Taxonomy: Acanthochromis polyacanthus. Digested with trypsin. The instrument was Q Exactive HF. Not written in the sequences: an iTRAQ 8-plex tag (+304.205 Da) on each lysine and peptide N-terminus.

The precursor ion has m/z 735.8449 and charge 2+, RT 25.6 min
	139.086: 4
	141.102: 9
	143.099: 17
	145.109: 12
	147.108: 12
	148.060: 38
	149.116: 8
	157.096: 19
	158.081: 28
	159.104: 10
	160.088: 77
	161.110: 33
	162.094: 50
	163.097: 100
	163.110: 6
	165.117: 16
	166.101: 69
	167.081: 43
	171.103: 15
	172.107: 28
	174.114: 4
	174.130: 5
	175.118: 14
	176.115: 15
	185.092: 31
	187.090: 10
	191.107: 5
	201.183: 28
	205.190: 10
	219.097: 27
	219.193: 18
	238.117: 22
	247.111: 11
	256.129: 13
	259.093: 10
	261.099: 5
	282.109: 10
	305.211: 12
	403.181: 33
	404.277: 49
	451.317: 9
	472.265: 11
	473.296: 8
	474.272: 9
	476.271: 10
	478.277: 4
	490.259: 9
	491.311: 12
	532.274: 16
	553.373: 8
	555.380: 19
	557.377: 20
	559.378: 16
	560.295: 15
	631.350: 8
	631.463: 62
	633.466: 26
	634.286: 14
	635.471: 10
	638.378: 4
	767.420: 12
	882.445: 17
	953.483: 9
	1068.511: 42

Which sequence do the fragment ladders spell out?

At charge 2+, a precursor m/z of 735.8449 gives a neutral mass of 1469.675 Da.

y series, read from the C-terminus, starting from water plus a proton (19.018):
y1 148.060: +129.042 = E
y2 219.097: +71.037 = A
y4 403.181: +184.084 = a gap (could be P + S, in either order)
MH+ exceeds the last y ion by 1067.50, corresponding to residues left unassigned

b ladder (N-terminus first), start = proton (1.007):
b1 404.277: +403.270 = V with the terminal +304.21
b2 491.311: +87.034 = S
b3 638.378: +147.067 = F
b4 767.420: +129.042 = E
b5 882.445: +115.025 = D
b6 953.483: +71.038 = A
b7 1068.511: +115.028 = D

Partial sequence: VSFEDAD[184.084]AE.

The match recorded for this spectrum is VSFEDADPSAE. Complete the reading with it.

- PS: calculated 184.085, observed 184.084
Peptide mass: 1469.683 Da (calculated).

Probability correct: 99%
Assigned peaks:
404.277  b1
1068.511  b7
148.060  y1
403.181  y4
219.097  y2
882.445  b5
305.211  cleaved tag
491.311  b2
767.420  b4
953.483  b6
473.296  b2-H2O
638.378  b3